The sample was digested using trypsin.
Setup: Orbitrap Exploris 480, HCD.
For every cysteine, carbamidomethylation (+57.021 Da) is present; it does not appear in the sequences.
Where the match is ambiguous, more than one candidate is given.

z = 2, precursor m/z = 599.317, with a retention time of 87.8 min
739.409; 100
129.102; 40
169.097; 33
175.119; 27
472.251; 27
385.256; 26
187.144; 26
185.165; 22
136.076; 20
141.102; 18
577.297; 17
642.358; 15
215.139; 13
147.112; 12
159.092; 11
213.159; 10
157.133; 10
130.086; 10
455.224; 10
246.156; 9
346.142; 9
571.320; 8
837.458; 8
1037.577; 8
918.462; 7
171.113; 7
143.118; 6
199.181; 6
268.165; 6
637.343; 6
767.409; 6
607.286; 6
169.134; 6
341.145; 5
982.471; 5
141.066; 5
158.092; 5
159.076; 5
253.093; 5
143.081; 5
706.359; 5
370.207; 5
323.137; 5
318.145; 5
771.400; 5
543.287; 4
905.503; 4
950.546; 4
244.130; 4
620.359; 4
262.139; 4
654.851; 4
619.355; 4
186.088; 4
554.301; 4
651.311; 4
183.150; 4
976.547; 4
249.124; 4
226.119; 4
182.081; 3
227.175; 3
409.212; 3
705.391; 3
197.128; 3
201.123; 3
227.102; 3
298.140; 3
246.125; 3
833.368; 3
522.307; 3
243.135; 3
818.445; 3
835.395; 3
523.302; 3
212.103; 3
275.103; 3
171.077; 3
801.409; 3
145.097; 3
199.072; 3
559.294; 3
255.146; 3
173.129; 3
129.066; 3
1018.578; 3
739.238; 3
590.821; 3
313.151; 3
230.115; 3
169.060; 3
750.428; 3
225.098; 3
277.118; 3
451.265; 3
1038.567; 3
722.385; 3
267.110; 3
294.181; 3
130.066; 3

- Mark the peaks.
  175.119: y1 | 472.251: y4 | 571.320: y5 | 642.358: y6 | 739.409: y7 | 370.207: y7++ | 275.103: b2 | 346.142: b3 | 158.092: y1-NH3 | 455.224: y4-NH3 | 722.385: y7-NH3 | 318.145: a3 | 268.165: internal PAV | 298.140: internal PAE | 136.076: Y immonium

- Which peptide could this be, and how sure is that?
  [-17.0265]-QYAIPAVPAER
Confidence: 99%

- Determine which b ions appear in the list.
  b2 and b3.

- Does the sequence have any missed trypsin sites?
  Missed sites: 0.

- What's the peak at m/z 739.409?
  m/z 739.409 is assigned as y7, that is, the last 7 residues (PAVPAER), charge 1+.